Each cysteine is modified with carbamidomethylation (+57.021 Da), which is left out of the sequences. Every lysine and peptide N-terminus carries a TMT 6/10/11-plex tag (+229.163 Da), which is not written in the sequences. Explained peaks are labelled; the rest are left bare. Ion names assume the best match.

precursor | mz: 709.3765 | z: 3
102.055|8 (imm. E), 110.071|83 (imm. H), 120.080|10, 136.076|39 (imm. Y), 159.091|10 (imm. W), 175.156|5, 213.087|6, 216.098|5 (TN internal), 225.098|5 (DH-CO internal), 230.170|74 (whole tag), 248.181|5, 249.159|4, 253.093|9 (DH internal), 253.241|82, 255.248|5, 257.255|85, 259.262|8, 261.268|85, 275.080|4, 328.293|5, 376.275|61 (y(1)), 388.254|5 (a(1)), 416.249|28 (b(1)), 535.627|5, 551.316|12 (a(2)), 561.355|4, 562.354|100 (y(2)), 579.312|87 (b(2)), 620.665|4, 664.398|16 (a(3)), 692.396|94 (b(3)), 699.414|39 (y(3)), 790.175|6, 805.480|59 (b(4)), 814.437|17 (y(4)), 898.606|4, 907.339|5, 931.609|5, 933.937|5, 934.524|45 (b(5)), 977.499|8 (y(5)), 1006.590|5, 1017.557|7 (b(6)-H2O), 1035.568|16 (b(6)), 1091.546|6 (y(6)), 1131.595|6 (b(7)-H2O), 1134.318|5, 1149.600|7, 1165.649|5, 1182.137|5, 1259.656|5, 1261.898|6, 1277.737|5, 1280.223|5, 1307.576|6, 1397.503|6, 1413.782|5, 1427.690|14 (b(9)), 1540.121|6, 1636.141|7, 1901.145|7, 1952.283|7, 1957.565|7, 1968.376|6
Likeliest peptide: WYILETNYDHWK
Conf.: 0.99
Close rivals: n/a
Mods: only the fixed ones | Theoretical neutral mass: 2125.1039 Da | Error: +1.8 ppm | Bond coverage: 11 of 11 | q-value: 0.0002 | Protein's organism: Mytilus galloprovincialis | Neutral mass: 2125.108 Da | Order taken from the database: none

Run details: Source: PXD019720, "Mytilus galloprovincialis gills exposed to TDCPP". Sample from Mytilus galloprovincialis. Conditions of this sample: run type: fraction series; material: gills; mixed conditions: control, solvent control (acetone) and TDCPP 10 µg/L at 7 and 28 days; extract: high pH reversed-phase peptide fraction; fraction: fraction 7. Proteolysis: trypsin. Instrument: LTQ Orbitrap Elite.